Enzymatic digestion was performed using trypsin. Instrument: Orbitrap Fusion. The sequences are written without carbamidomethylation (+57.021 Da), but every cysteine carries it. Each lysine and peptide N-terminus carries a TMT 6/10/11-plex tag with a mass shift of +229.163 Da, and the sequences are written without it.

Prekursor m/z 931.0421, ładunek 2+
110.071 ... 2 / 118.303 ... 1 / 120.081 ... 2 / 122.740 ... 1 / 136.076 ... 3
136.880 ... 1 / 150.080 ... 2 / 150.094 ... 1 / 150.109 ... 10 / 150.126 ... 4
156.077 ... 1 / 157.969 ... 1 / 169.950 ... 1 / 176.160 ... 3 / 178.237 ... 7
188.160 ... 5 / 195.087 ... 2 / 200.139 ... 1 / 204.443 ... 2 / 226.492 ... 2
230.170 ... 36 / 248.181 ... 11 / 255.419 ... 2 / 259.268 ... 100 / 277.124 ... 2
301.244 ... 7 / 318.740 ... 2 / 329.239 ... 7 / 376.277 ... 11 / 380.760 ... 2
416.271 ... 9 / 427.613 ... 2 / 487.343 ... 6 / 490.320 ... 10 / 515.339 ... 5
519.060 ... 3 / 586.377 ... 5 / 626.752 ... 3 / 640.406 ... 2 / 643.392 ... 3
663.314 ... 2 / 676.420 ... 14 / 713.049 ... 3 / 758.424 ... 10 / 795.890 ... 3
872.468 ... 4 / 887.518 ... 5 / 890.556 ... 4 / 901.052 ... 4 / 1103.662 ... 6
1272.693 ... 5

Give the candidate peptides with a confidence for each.
VSVAGN(deam)NVTISVNK
Confidence: firm
Runners-up: n/a

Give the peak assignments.
376.277 y1 +K | 490.320 y2 +N | 676.420 y4 +SV | 890.556 y6 +TI | 1103.662 y8 +NV | 329.239 b1 +V | 416.271 b2 +S | 515.339 b3 +V | 586.377 b4 +A | 643.392 b5 +G | 758.424 b6 +N(deam) | 872.468 b7 +N | 1272.693 b11 | 301.244 a1 | 487.343 a3 | 230.170 tag ion

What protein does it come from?
Uncharacterized protein YncM (yncM, O31803), residues 237 to 250 (not unique: other genes encoding it, 1).

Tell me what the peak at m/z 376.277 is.
m/z 376.277, ion y1, the last residue (K), charge 1+.

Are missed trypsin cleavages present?
The peptide contains none.